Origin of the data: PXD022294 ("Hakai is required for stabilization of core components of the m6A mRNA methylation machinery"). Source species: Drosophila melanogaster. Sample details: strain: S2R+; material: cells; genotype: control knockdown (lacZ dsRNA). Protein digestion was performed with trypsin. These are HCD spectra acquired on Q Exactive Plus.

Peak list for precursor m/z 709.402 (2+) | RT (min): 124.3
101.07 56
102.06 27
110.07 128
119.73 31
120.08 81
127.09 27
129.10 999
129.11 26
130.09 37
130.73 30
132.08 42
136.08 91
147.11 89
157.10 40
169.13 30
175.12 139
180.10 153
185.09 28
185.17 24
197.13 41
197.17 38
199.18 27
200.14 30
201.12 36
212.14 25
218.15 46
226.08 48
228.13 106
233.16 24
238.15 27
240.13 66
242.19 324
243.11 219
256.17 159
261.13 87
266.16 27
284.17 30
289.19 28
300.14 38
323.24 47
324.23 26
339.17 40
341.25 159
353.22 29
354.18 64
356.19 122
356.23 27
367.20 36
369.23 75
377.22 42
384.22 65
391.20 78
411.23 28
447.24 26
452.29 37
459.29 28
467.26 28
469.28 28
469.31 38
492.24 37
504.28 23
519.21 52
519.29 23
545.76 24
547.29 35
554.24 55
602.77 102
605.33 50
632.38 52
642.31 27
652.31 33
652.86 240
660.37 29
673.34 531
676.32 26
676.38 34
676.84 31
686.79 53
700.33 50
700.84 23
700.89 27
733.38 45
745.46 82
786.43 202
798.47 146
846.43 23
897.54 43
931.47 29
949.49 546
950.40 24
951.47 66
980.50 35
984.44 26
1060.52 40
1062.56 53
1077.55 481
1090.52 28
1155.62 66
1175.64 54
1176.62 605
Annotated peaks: y9 = 1176.62, y7 = 949.49, y5 = 673.34, y8 = 1077.55, b2 = 242.19, y10(2+) = 652.86, y6 = 786.43, b3 = 341.25, y1 = 175.12, internal VQ = 228.13, immonium Y = 136.08, b6 = 745.46, internal VQY = 391.20, immonium Q = 101.07, b5 = 632.38, b3-H2O = 323.24, internal PS-CO = 157.10, y8-NH3 = 1060.52, b4 = 469.31, b4-NH3 = 452.29, internal VQ-CO = 200.14, y7-H2O = 931.47, internal PS = 185.09, internal KVQ = 356.23, prec-NH3(2+) = 700.89, b3-NH3 = 324.23, internal VQYL = 504.28, internal KVQY = 519.29
Candidates, best first: {"IKVQYLPSWQR": "firm"}
PTMs: none
Molecular formula: C67H104N18O16
Share of listed intensity explained: 47%
Bond coverage: 7 of 10
Observed mass: 1416.789 Da
Probable co-eluting peptide: LM(ox)EEVPEIAVAAK, 2+, precursor 708.38. Ions: y1 = 147.11, y2 = 218.15, b2 = 261.13, y3 = 289.19, y5 = 459.29, b4 = 519.21, y8 = 798.47, y9 = 897.54, y11 = 1155.62